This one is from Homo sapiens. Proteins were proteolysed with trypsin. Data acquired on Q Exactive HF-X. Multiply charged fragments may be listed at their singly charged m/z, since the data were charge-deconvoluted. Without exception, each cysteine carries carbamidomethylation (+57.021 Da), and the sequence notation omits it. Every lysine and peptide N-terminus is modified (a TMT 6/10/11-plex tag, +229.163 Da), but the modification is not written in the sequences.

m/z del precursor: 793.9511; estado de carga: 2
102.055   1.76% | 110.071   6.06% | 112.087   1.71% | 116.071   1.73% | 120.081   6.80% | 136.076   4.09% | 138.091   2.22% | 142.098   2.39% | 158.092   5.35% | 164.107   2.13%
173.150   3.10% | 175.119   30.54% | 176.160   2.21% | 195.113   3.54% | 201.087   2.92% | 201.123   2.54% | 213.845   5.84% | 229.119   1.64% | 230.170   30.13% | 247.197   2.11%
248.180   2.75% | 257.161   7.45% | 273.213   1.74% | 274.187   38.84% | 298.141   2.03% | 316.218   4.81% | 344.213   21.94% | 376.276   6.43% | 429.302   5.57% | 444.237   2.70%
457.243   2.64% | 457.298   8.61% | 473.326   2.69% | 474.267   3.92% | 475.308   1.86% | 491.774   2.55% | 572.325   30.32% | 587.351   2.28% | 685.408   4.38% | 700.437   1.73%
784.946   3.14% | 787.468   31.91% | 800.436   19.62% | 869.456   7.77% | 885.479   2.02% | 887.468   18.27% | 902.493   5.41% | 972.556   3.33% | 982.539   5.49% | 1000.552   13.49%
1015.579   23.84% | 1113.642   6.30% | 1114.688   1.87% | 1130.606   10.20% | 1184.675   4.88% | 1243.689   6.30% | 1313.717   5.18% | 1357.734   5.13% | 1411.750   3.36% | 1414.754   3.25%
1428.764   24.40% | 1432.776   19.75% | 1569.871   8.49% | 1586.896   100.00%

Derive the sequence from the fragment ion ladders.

Charge 2+ and m/z 793.9511 put the neutral mass of the precursor at 1585.888 Da.

y ions, from the C-terminus, starting at water plus a proton (19.018):
y1 175.119: +156.101 = R
y2 274.187: +99.068 = V
y4 474.267: +200.080 = a gap, perhaps A + E
y5 587.351: +113.084 = L/I
y6 700.437: +113.086 = L/I
y7 787.468: +87.031 = S
y8 902.493: +115.025 = D
y9 1015.579: +113.086 = L/I
y10 1130.606: +115.027 = D
y11 1243.689: +113.083 = L/I
Last y ion to whole peptide (MH+): 343.21 = N with the terminal +229.16

Beginning at a proton (1.007), read the b ions from the N-terminus:
b1 344.213: +343.206 = N with the terminal +229.16
b2 457.298: +113.085 = L/I
b3 572.325: +115.027 = D
b4 685.408: +113.083 = L/I
b5 800.436: +115.028 = D
b6 887.468: +87.032 = S
b7 1000.552: +113.084 = L/I
b8 1113.642: +113.090 = L/I
b9 1184.675: +71.033 = A
b10 1313.717: +129.042 = E
Remainder from the last b ion to MH+ minus water: 255.17 = a gap, perhaps R + V

Match: NLDLDSIIAEVR, calculated mass 1585.888 Da. The mass differences alone cannot distinguish L from I.

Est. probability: 99%
Fragment matches:
175.119	y1
274.187	y2
474.267	y4
587.351	y5
700.437	y6
787.468	y7
902.493	y8
1015.579	y9
1130.606	y10
1243.689	y11
344.213	b1
457.298	b2
572.325	b3
685.408	b4
800.436	b5
887.468	b6
1000.552	b7
1113.642	b8
1184.675	b9
1313.717	b10
158.092	y1-NH3
257.161	y2-NH3
457.243	y4-NH3
869.456	b6-H2O
982.539	b7-H2O
316.218	a1
429.302	a2
972.556	a7
784.946	prec-H2O++
1586.896	prec
201.087	internal AE
201.123	internal SI
229.119	internal LD
102.055	Imm-E
112.087	Imm-R-NH3
230.170	tag ion